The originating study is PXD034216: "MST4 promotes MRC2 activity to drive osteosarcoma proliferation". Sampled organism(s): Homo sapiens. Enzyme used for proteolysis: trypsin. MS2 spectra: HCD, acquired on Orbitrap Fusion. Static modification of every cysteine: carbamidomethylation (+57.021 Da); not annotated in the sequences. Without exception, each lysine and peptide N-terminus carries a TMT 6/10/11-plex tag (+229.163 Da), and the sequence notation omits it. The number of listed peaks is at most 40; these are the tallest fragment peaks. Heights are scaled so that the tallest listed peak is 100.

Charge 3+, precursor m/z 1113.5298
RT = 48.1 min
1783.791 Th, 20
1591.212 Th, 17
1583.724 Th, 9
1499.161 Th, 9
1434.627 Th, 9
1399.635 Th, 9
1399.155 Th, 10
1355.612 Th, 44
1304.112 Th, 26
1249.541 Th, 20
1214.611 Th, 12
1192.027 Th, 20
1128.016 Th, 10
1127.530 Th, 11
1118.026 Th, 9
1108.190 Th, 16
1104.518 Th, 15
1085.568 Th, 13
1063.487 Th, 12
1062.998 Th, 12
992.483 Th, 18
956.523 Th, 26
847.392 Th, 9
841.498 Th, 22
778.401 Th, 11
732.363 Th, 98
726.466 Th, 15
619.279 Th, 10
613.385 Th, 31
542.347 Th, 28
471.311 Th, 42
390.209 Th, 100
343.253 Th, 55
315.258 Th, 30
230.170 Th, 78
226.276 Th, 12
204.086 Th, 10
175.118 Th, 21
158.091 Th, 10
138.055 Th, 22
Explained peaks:
- 158.091: y1-NH3
- 175.118: y1
- 230.170: tag ion
- 315.258: a1
- 343.253: b1
- 390.209: y4
- 471.311: b2
- 542.347: b3
- 613.385: b4
- 619.279: y7
- 726.466: b5
- 732.363: y8
- 778.401: b13 2+
- 841.498: b6
- 847.392: y9
- 956.523: b7
- 992.483: b17 2+
- 1062.998: y23 2+
- 1085.568: b8
- 1104.518: y12
- 1118.026: b20 2+
- 1192.027: y25 2+
- 1214.611: b9
- 1249.541: y26 2+
- 1304.112: b24 2+
- 1355.612: y15
- 1434.627: y30 2+
- 1783.791: y19
What it could be:
#1 LQAALDDEEAGGRPAMEPGN[Ammonia-loss]GSLDLGGDSAGR	0.70
Neutral mass: 3337.568 Da